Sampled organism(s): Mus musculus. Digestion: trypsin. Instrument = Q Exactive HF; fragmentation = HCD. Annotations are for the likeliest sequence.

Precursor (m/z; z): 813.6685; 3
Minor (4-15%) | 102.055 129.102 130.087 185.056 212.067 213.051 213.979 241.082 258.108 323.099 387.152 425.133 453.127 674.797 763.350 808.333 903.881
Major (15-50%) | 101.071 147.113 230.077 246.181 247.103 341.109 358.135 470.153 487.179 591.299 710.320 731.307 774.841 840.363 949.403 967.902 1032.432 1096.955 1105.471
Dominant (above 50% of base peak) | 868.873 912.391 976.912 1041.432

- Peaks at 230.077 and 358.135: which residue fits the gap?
  A residue mass of 128.059, that of glutamine (Q), matches the observed gap of 128.058.

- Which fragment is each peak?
  y1 at 147.11, y2 at 246.18, y5 at 591.30, y7 at 763.35, y9 at 949.40, y12(2+) at 674.80, y13(2+) at 710.32, y14(2+) at 774.84, y15(2+) at 840.36, y16(2+) at 868.87, y17(2+) at 912.39, y18(2+) at 976.91, y19(2+) at 1041.43, b2 at 230.08, b3 at 358.14, b4 at 487.18, y1-H2O at 129.10, y1-NH3 at 130.09, y17-NH3(2+) at 903.88, y18-H2O(2+) at 967.90, y19-H2O(2+) at 1032.43, y20-NH3(2+) at 1096.96, b2-H2O at 212.07, b2-NH3 at 213.05, b3-NH3 at 341.11, b4-NH3 at 470.15, internal-QE at 258.11, internal-QEE at 387.15, Imm-Q at 101.07, Imm-E at 102.06

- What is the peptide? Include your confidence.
  DNQEESGMEARNEGEGDSEEVK
Assignment confidence: firm, 99%

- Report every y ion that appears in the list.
  y1, y2, y5, y7, y9, y12, y13, y14, y15, y16, y17, y18 and y19.